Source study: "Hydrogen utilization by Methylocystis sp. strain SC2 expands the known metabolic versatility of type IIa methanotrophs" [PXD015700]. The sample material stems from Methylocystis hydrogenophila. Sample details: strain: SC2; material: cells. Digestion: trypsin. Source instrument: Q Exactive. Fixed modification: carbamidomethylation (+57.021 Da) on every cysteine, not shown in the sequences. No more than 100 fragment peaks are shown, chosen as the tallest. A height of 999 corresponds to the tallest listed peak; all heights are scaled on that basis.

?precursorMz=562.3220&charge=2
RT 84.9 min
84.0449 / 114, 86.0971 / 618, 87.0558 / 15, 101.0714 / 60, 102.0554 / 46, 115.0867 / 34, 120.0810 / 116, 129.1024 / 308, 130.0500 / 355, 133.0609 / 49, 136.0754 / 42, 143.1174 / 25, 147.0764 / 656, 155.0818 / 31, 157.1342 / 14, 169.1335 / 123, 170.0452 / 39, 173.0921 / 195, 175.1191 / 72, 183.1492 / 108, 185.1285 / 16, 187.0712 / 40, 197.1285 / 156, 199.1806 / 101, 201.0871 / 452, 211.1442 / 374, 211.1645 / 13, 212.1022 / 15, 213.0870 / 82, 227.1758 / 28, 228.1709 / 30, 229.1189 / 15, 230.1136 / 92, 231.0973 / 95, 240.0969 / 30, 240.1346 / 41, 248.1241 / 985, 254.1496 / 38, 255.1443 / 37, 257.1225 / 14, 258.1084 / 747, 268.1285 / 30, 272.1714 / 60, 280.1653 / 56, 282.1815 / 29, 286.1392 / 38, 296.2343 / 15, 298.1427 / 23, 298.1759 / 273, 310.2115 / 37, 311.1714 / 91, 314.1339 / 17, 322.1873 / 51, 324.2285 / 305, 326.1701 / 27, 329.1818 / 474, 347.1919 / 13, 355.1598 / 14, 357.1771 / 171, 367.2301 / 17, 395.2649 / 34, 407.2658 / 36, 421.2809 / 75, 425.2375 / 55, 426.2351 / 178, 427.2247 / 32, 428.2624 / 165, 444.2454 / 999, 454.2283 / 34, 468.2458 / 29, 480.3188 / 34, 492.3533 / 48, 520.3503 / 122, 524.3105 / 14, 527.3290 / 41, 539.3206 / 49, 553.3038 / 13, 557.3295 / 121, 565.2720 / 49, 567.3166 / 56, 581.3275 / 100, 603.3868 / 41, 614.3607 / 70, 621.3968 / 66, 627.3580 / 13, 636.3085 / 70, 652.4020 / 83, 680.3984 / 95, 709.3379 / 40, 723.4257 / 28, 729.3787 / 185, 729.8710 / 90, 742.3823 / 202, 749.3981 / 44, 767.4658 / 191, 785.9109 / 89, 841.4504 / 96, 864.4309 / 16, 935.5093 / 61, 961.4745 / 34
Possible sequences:
1. AEGVPLLPVTQ (99%)
Elemental formula: C51H86N12O16; Error: +0.9 ppm; Share of listed intensity explained: 74%; Cleavages seen: 9 of 10; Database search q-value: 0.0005; Precursor neutral mass: 1122.629 Da; Order not shown by the fragments: A1-E2
Explained peaks: y(4) at 444.2454 | y(2) at 248.1241 | b(3) at 258.1084 | y(1) at 147.0764 | imm. L/I at 86.0971 | y(3)-H2O at 329.1818 | b(2) at 201.0871 | internal-PL at 211.1442 | y(1)-NH3 at 130.0500 | internal-PLL at 324.2285 | internal-PVT at 298.1759 | a(2) at 173.0921 | y(7) at 767.4658 | y(4)-H2O at 426.2351 | b(4) at 357.1771 | internal-VP at 197.1285 | internal-VP-CO at 169.1335 | internal-PLLPV at 520.3503 | y(5) at 557.3295 | imm. E-H2O at 84.0449 | internal-PL-CO at 183.1492 | internal-LL-CO at 199.1806 | y(2)-NH3 at 231.0973 | b(7) at 680.3984 | a(3) at 230.1136 | y(6)-H2O at 652.4020 | internal-PLLP at 421.2809 | internal-PLLPVT at 621.3968 | imm. Q at 101.0714 | internal-PVT-H2O at 280.1653 | b(6) at 567.3166 | y(5)-H2O at 539.3206 | imm. E at 102.0554 | internal-EG at 187.0712 | internal-EGV at 286.1392 | internal-GVP at 254.1496 | internal-VPL at 310.2115 | b(5) at 454.2283 | internal-EGV-H2O at 268.1285 | b(3)-H2O at 240.0969 | internal-LL at 227.1758 | y(3) at 347.1919